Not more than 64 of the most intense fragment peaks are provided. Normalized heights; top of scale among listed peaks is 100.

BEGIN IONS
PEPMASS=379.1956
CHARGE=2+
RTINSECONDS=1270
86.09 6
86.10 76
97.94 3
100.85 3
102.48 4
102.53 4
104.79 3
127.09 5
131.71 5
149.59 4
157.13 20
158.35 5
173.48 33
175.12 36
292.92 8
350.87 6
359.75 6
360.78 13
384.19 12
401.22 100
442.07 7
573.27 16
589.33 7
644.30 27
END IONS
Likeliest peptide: IAGDPER
Est. probability: 0.90
Lower-ranked matches: none close
Modifications: none | Formula: C31H52N10O12 | Monoisotopic mass: 756.3766 Da | Error: +0.0 ppm | Explained intensity: 70% | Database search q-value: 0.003 | Source protein: COL6A (MEDL_55985, A0A8S3UND7) | Species: Mytilus edulis | Measured neutral mass: 756.377 Da | Order taken from the database: G3-D4, P5-E6
Fragment matches: 175.12 = y1, 401.22 = y3, 573.27 = y5, 644.30 = y6, 384.19 = y3-NH3, 157.13 = a2, 86.10 = Imm-L/I

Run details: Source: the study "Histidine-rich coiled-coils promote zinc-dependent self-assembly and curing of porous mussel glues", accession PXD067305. Sampled organism(s): Mytilus edulis. Digest: trypsin. Which instrument? Orbitrap Fusion.